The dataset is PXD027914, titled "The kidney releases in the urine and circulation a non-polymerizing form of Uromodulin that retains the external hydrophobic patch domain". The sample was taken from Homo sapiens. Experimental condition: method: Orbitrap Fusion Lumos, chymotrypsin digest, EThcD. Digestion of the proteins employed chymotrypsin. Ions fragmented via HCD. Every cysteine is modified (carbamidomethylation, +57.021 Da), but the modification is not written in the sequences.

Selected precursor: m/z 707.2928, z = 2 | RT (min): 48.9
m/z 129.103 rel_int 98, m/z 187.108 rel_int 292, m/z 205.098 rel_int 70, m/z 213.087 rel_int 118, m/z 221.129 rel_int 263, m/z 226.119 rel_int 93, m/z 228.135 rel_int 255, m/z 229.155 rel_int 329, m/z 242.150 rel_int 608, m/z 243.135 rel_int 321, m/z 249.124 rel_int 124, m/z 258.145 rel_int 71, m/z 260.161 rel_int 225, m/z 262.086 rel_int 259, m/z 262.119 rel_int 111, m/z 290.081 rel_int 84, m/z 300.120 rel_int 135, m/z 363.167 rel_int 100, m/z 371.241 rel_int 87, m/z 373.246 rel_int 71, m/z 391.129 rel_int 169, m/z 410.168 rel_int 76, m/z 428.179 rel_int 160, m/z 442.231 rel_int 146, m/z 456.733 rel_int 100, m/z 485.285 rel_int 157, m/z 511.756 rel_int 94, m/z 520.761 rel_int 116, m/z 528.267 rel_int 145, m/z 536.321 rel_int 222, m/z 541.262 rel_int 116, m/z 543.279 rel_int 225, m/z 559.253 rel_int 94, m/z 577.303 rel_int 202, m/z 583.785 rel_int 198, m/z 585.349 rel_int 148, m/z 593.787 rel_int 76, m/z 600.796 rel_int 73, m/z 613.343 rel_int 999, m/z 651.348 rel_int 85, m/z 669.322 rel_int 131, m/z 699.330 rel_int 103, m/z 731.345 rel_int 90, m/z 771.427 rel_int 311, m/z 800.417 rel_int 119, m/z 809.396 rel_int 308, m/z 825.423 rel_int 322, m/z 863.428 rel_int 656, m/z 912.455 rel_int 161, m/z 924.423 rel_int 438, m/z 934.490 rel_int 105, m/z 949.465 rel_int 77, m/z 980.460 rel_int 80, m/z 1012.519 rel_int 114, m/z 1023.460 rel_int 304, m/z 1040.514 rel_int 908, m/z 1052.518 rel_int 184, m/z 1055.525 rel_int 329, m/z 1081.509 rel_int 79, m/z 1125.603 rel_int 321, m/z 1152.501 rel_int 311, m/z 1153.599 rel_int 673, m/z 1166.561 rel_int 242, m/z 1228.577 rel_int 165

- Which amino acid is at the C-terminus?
  That is leucine or isoleucine (L/I).

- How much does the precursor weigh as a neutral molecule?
  Take the m/z, subtract 1.00728, multiply what remains by 2, and you get 1412.571 Da.

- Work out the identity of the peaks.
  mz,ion
262.086,b2+
371.241,y3-H2O+
391.129,b3+
536.321,y4+
651.348,y5+
863.428,y7+
1023.460,y8+
1152.501,y9+

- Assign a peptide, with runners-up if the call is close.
  TCECPDDFRTL - 99%
Probably co-isolated: RTLNQPDSQLQL, charge 2, m/z 706.88; its peaks: y2+ 260.161, y3+ 373.246, b4+ 485.285, b5+ 613.343, y7+ 800.417, b7+ 825.423, b8+ 912.455, b9+ 1040.514, b10+ 1153.599